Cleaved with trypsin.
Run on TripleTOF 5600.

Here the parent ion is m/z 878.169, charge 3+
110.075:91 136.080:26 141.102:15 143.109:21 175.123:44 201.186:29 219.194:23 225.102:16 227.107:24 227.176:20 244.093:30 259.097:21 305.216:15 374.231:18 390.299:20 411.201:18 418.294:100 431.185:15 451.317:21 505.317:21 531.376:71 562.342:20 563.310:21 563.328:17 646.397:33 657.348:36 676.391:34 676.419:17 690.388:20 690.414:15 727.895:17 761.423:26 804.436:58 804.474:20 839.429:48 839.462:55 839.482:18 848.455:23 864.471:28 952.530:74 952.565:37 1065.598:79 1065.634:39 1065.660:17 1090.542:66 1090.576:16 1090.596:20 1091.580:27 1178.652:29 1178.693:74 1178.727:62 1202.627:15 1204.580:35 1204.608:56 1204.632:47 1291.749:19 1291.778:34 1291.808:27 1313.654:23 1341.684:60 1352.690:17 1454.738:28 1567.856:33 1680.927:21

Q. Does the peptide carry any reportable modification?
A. Yes, the peptide bears an iTRAQ 8-plex tag on the N-terminus and deamidation on N3.

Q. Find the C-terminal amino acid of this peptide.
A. Arginine, symbol R.

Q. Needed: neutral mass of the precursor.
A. Take the m/z, subtract 1.00728, multiply what remains by 3, and you get 2631.485 Da.

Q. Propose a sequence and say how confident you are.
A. (itraq8)-LIN(deam)DSLQDHLLLLYLSSITR
Confidence in the match: very high, 99%
Not ruled out: nothing close

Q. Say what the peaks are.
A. a1 at 390.299; b1 at 418.294; b2 at 531.376; y5 at 563.310; b3 at 646.397; y6 at 676.391; b10^2 at 727.895; b4 at 761.423; y7 at 839.462; b5 at 848.455; y8 at 952.530; y9 at 1065.634; y10 at 1178.727; b8 at 1204.632; y11 at 1291.808; b9 at 1341.684; b11 at 1567.856; b12 at 1680.927

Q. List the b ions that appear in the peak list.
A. b1, b2, b3, b4, b5, b8, b9, b10, b11 and b12.